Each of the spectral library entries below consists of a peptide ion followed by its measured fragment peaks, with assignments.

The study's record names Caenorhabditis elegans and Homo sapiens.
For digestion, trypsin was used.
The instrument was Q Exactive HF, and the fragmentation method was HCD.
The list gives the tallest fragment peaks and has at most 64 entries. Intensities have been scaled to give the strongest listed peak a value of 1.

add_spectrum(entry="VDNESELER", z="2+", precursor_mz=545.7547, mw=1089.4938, mz_values=np.array([84.05,84.08,86.10,88.04,89.07,99.09,100.08,101.07,102.06,105.07,110.07,128.07,129.07,129.10,130.09,136.08,147.11,155.08,159.08,169.10,171.08,173.09,175.07,175.12,181.06,183.08,185.16,187.07,187.11,199.07,200.10,201.09,201.12,213.16,215.10,215.14,216.10,216.14,226.12,234.15,240.13,243.13,244.09,245.08,258.11,258.14,276.16,300.16,327.17,329.14,343.16,345.18,434.24,442.23,447.26,527.24,528.26,549.26,633.32,712.33,762.36,875.39,876.41,991.43]), intensity_values=np.array([0.323,0.493,1.000,0.162,0.366,0.129,0.385,0.423,0.376,0.524,0.410,0.124,0.185,0.984,0.349,0.302,0.863,0.236,0.135,0.186,0.214,0.235,0.154,0.628,0.275,0.529,0.156,0.152,0.330,0.223,0.691,0.175,0.178,0.199,0.272,0.141,0.704,0.136,0.174,0.365,0.131,0.127,0.161,0.127,0.180,0.326,0.218,0.143,0.177,0.150,0.209,0.925,0.324,0.135,0.128,0.340,0.134,0.210,0.293,0.243,0.139,0.410,0.329,0.285]), annotation=["imm(E-H2O)","","imm(L/I)","imm(D)","","","","","imm(E)","","","","","","","","","","","","","","","y1","","","","","a2","","","","","","b2","","","","","","","","","","","","","","","b3","","","","","","","","","y5","","y6","","y7","y8"])
Reliability: 99%

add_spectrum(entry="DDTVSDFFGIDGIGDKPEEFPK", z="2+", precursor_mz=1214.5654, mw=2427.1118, mz_values=np.array([169.10,173.13,201.12,226.16,227.10,231.06,244.17,286.10,304.11,314.10,315.17,332.11,343.16,350.13,356.14,385.17,391.23,403.18,413.17,428.25,431.18,475.22,500.20,503.21,518.21,520.28,554.21,568.27,586.29,588.30,597.21,615.22,631.31,633.23,649.32,656.29,746.37,751.38,762.29,780.30,803.36,824.91,826.40,874.47,898.45,909.36,973.47,984.40,989.49,1046.52,1083.54,1088.49,1159.58,1216.62,1258.59,1331.65,1405.68,1444.73,1483.74,1501.76,1648.83,1795.90,1910.93,1997.96]), intensity_values=np.array([0.095,0.148,0.145,0.221,0.089,0.323,1.000,0.095,0.153,0.790,0.184,0.922,0.103,0.199,0.200,0.213,0.274,0.159,0.577,0.084,0.322,0.093,0.130,0.281,0.147,0.146,0.091,0.091,0.122,0.202,0.137,0.203,0.215,0.154,0.087,0.112,0.869,0.107,0.191,0.137,0.301,0.107,0.086,0.639,0.084,0.084,0.195,0.083,0.083,0.572,0.150,0.144,0.085,0.725,0.184,0.535,0.089,0.134,0.090,0.610,0.345,0.128,0.093,0.184]), annotation=["","TV-CO internal","TV internal","y2-H2O","PE internal","b2","y2","","a3","b3-H2O","","b3","GIDG internal","SDF internal","PEE internal","","y3","a4","b4-H2O","","b4","","b5-H2O","PEEF internal","b5","y4","","","","","","b6-H2O","y5-H2O","b6","y5","","y6","y14²⁺","b7-H2O","b7","","y15²⁺","","y7","y16²⁺","b8-H2O","","b9","y8","y9","","","","y11","","y12","","y13","y14-H2O","y14","y15","y16","y17","y18"])
Reliability: 99%

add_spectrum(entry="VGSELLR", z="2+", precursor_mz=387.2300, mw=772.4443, mz_values=np.array([55.05,60.05,70.07,72.08,74.06,84.05,84.08,86.10,87.06,88.04,100.08,101.07,101.11,102.06,110.07,112.09,115.09,116.07,119.08,120.08,128.07,129.07,129.10,130.09,136.08,141.10,143.12,147.11,155.08,157.10,157.13,158.09,169.13,171.11,173.09,175.12,183.15,185.09,185.13,185.17,186.12,187.11,187.14,197.13,199.11,199.18,201.12,204.13,213.09,215.14,217.08,244.17,248.16,258.14,271.18,288.20,308.67,319.16,335.14,401.29,530.33,617.36,656.37,674.38]), intensity_values=np.array([0.038,0.035,0.339,0.844,0.149,0.082,0.319,1.000,0.040,0.037,0.046,0.051,0.040,0.062,0.129,0.038,0.044,0.033,0.056,0.274,0.086,0.093,0.394,0.198,0.098,0.039,0.045,0.289,0.040,0.117,0.261,0.065,0.046,0.063,0.142,0.249,0.033,0.037,0.079,0.037,0.034,0.053,0.075,0.072,0.037,0.048,0.085,0.241,0.034,0.036,0.035,0.071,0.089,0.039,0.038,0.050,0.051,0.086,0.035,0.072,0.033,0.085,0.037,0.252]), annotation=["","imm(S)","","imm(V)","","imm(E-H2O)","","imm(L/I)","","","","","","imm(E)","","imm(R-NH3)","","","","","","","a2","","","","","","","b2","","y1-NH3","","","","y1","","","","","","","","","","","","","","","SE internal","","","","y2-NH3","y2","","","","y3","y4","y5","y6-H2O","y6"])
Reliability: 98%